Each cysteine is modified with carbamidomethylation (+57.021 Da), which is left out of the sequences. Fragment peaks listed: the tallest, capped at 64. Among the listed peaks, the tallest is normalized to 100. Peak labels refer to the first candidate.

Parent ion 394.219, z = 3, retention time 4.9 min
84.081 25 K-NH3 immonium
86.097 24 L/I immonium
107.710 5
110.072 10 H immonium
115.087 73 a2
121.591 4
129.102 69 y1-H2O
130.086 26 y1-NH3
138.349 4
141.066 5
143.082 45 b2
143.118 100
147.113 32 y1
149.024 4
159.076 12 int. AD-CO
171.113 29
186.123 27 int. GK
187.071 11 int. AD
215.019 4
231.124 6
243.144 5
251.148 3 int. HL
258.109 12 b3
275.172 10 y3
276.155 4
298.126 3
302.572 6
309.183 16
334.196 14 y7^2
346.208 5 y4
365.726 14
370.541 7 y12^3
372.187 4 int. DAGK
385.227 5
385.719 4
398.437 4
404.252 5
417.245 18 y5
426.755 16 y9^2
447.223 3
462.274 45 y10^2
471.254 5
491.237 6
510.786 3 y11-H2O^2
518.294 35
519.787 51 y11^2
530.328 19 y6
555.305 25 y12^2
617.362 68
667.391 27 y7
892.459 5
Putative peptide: AADAGKHLAAGAK (confident, 99%)
Modifications: none
Elemental formula: C50H85N17O16
Backbone bonds with an ion: 10 of 12
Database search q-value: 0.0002
Protein match: Glyceraldehyde-3-phosphate dehydrogenase A (gapA, Q0RH05)
Position in protein: 105-117
Species: Frankia alni
Precursor neutral mass: 1179.635 Da
Residues the ladder does not order: G5-K6, G11-A12

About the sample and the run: The origin of the sample is Frankia alni. Proteogenomic comparison of the nitrogen-fixing actinobacterium Frankia alni in symbiosis (Alnus glutinosa root nodules, 21 days after inoculation) with nitrogen-replete pure cultures grown on propionate and ammonium. Proteins were quantified by spectral counting to find those more or less abundant in nodules. Pellets lysed in LDS buffer with bead-beating, short SDS-PAGE, single-band in-gel reduction, iodoacetamide alkylation and trypsin digestion. NanoLC C18 60 min gradient on a Q Exactive HF, Top20 data-dependent acquisition, spectral counting. The sample: strain: ACN14a. The proteins underwent trypsin digestion. Data were collected on Q Exactive HF.